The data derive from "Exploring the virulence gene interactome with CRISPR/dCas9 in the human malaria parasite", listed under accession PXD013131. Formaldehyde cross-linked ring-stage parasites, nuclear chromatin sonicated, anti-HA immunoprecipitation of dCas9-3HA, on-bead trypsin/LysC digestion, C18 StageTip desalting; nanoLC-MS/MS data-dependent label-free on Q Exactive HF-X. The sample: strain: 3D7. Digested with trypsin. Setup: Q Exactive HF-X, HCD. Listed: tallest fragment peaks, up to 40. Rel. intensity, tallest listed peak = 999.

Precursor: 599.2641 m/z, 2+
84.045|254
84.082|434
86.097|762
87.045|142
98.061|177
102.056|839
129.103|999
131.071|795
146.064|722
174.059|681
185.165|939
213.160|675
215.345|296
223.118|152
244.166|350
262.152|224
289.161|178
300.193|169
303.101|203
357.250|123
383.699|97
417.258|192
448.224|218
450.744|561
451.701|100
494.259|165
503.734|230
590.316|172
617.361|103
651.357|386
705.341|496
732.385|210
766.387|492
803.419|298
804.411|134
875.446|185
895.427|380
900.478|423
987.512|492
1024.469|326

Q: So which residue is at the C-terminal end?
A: Arginine, R.

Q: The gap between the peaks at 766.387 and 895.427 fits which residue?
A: Gap: 129.040 | Match: glutamate (E) | Residue mass: 129.043

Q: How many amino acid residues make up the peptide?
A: Residue count: 9.

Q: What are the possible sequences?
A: [+42.0106]-MEEDSFKNR
Match probability: 0.99

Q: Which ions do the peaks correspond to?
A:
- Imm-E-H2O, 84.045
- Imm-K-NH3, 84.082
- Imm-E, 102.056
- a1+, 146.064
- b1+, 174.059
- y2+, 289.161
- b2+, 303.101
- y6++, 383.699
- y3+, 417.258
- y7++, 448.224
- y8-H2O++, 503.734
- y5+, 651.357
- y6+, 766.387
- y7+, 895.427
- y8+, 1024.469

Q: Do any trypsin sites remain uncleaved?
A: After K7; 1 in total.